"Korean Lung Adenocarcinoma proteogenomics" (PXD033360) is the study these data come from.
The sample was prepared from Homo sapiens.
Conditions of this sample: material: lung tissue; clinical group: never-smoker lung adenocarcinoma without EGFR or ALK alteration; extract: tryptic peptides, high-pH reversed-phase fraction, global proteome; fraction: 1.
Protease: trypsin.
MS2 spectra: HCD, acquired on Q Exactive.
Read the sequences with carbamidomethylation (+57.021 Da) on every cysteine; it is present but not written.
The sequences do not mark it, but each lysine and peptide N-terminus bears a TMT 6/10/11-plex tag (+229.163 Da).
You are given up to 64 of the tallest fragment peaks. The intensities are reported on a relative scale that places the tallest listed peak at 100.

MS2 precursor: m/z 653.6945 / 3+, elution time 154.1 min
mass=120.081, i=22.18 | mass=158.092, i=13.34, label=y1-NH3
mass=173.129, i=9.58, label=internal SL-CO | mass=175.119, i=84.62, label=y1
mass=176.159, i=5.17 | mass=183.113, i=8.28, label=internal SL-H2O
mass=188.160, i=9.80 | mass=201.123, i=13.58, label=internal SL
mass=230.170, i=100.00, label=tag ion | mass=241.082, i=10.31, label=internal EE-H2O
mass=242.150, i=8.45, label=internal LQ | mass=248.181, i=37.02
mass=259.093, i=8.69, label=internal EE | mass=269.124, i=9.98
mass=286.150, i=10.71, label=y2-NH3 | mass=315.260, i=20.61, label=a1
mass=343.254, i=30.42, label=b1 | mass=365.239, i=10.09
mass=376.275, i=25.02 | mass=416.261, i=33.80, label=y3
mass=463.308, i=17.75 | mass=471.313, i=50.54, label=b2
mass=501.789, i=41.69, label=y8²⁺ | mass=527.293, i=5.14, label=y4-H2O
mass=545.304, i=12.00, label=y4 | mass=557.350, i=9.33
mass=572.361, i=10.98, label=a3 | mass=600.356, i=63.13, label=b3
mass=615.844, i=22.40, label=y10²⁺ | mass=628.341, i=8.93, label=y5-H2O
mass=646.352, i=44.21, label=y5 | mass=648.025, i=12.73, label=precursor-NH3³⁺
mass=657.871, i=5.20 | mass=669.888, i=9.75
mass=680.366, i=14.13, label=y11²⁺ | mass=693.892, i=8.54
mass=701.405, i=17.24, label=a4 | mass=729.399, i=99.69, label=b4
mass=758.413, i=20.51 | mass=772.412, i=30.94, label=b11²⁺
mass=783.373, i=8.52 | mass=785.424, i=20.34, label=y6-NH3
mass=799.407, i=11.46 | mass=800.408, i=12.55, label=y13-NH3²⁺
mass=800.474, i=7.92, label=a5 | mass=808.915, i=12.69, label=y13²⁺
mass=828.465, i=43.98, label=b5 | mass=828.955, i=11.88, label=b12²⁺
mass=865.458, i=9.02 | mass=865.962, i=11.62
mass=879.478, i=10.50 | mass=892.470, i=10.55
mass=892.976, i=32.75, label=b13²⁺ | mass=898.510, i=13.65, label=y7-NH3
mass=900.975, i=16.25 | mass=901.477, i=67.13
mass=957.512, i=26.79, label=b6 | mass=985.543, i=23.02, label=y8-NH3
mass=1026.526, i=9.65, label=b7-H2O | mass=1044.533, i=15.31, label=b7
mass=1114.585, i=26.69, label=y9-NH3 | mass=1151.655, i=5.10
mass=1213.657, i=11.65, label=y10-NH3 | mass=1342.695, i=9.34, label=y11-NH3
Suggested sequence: LQEEVESLRTELQR
How sure: 0.99
Modifications: only the fixed ones; Organism: Homo sapiens; Observed mass: 1958.062 Da; Stretches of unproven order: L8-R9